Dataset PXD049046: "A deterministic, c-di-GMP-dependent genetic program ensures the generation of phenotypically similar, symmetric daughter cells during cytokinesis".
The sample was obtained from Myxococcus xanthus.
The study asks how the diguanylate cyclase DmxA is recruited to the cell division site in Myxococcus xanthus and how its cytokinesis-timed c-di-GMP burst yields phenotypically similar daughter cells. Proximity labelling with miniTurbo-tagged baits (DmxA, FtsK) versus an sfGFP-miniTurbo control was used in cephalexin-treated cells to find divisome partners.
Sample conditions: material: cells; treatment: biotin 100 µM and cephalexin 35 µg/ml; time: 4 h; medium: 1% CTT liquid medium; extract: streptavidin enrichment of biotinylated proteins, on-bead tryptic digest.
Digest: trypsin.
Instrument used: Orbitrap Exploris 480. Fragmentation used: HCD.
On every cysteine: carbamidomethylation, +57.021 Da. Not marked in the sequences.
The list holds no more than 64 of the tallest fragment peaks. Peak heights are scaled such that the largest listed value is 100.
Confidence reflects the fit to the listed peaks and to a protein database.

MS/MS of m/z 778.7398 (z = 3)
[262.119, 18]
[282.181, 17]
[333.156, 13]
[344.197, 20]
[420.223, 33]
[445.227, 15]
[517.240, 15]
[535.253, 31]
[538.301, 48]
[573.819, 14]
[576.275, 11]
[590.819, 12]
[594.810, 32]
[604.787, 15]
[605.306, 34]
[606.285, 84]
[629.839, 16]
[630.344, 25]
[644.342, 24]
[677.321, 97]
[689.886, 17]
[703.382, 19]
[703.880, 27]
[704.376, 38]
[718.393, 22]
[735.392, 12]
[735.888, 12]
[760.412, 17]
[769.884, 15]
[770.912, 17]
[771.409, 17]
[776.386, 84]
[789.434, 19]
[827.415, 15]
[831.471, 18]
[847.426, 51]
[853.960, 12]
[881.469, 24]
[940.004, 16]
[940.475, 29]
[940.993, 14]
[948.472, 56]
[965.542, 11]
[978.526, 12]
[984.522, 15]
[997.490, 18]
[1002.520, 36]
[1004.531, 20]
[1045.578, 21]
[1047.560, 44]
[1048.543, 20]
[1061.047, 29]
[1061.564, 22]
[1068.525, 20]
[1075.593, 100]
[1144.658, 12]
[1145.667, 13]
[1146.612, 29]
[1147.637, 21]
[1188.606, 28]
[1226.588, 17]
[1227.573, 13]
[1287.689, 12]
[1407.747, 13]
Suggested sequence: FTLPSNQTLWVVTAVAADTSGR
P(correct): 0.90
Chemical formula: C104H164N28O33
Monoisotopic mass: 2333.2016 Da
Bond coverage: 10 of 21
Measured neutral mass: 2333.198 Da
Residues whose order the peaks leave open: F1-L9, T19-R22
Ion assignments:
420.223 → y4+
535.253 → y5+
606.285 → y6+
677.321 → y7+
776.386 → y8+
847.426 → y9+
948.472 → y10+
1047.560 → y11+
1146.612 → y12+
573.819 → y12++
1002.520 → b9+
1188.606 → b10+
1287.689 → b11+
517.240 → y5-H2O+
344.197 → b3-H2O+
984.522 → b9-H2O+